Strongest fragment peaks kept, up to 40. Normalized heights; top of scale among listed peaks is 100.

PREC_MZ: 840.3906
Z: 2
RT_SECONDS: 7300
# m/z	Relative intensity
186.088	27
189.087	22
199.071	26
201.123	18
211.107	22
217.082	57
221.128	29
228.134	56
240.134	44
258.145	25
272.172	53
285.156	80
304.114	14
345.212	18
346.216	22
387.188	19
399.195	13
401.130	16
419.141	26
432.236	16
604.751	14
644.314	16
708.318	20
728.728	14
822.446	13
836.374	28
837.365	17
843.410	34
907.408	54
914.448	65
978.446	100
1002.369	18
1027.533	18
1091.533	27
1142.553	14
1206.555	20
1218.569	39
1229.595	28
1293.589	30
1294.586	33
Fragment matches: 432.236 = y3, 708.318 = y5, 836.374 = y6, 907.408 = y7, 978.446 = y8, 1091.533 = y9, 1206.555 = y10, 1293.589 = y11, 258.145 = b3, 387.188 = b4, 644.314 = y5-CH4SO, 843.410 = y7-CH4SO, 914.448 = y8-CH4SO, 1027.533 = y9-CH4SO, 1142.553 = y10-CH4SO, 1229.595 = y11-CH4SO, 240.134 = b3-H2O, 304.114 = SES internal, 419.141 = SESD internal, 1294.586 = y11 iso1
Rank 1: GLSESDIAAQM[Oxidation]EAWR
Confidence: confident
Mods: oxidation on M11
Molecular formula: C70H110N20O26S
Calculated monoisotopic mass: 1678.7621 Da
Cleavages seen: 9 of 14
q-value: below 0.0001
Protein match: Small ribosomal subunit protein bS16 (rpsP, Q8KD88)
Neutral mass: 1678.767 Da
Order not fixed by the main ion series: G1-S3, M11-E12, A13-R15

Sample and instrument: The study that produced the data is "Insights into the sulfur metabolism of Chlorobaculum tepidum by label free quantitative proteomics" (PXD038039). The biological material was derived from Chlorobaculum tepidum TLS. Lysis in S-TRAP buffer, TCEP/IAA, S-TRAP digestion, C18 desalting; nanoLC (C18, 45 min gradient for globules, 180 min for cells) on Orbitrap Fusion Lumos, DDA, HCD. Conditions of this sample: material: whole cell lysate; time: 20 hours post incubation. Proteins were subjected to digestion with trypsin. Peptide fragmentation: HCD.